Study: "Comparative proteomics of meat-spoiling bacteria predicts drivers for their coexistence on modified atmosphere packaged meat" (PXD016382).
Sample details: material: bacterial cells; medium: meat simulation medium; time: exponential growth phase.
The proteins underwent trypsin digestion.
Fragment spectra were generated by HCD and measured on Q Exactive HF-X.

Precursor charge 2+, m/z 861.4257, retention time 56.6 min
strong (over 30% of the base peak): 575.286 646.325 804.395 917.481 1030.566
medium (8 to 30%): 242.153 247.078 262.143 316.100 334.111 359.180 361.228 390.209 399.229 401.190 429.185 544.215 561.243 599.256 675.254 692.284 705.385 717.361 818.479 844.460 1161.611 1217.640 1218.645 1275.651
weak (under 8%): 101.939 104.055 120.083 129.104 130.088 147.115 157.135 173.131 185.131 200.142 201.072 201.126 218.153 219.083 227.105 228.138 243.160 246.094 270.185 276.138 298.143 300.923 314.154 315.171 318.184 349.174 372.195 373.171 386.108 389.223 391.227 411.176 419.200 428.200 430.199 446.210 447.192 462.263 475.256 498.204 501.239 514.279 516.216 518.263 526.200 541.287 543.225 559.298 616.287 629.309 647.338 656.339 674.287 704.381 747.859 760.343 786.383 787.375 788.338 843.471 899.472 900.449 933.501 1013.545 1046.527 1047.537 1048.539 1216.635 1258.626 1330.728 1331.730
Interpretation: MDSLNMILSAAGQQDK
Confidence: 99%
Mods: none
Calculated mass: 1720.8124 Da
Precursor neutral mass: 1720.837 Da
Assigned peaks: M immonium (104.055), y(1)-H2O (129.104), y(1)-NH3 (130.088), y(1) (147.115), internal SL-CO (173.131), internal LN-CO (200.142), internal SL (201.126), a(2) (219.083), internal LN (228.138), internal NM (246.094), b(2) (247.078), y(2) (262.143), internal SLN (315.171), b(3)-H2O (316.100), b(3) (334.111), internal LNM (359.180), y(3)-H2O (372.195), a(4) (419.200), b(4)-H2O (429.185), internal DSLN (430.199), internal SLNM (446.210), b(4) (447.192), y(4)-NH3 (501.239), y(4) (518.263), b(5)-H2O (543.225), b(5)-NH3 (544.215), b(5) (561.243), y(5) (575.286), y(6) (646.325), b(6)-NH3 (675.254), b(6) (692.284), y(7) (717.361), y(8)-H2O (786.383), y(8)-NH3 (787.375), b(7)-NH3 (788.338), y(8) (804.395), y(9)-H2O (899.472), b(8)-H2O (900.449), y(9) (917.481), y(10)-NH3 (1013.545), y(10) (1030.566), y(11) (1161.611), y(12)-NH3 (1258.626), y(12) (1275.651)